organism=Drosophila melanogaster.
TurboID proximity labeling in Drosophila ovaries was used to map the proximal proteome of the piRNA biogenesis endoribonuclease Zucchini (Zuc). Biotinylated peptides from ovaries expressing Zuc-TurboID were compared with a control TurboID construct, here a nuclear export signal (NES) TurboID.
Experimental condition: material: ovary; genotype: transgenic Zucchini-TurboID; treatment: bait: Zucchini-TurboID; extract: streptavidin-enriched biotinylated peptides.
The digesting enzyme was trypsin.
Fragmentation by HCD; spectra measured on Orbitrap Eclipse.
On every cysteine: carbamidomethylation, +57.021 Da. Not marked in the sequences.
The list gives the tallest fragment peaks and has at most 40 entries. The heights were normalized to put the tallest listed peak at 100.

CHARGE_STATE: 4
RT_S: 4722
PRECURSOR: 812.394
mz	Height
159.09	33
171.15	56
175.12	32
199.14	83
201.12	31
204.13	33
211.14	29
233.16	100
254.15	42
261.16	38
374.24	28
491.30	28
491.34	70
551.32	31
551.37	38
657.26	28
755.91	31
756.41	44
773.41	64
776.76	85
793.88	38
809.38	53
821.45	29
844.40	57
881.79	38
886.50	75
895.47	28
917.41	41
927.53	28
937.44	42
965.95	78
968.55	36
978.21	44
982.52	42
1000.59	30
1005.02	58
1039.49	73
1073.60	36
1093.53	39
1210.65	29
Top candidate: LSNSPCALVAGVFGWTGNMERLAMSNAHQK, probability 60% or other, probability 40%
Neutral mass: 3245.547 Da
Assigned peaks: 159.09 (imm(W)), 201.12 (b2), 793.88 (y14 2+), 844.40 (y15 2+), 937.44 (y16 2+), 965.95 (y17 2+), 1039.49 (y18 2+)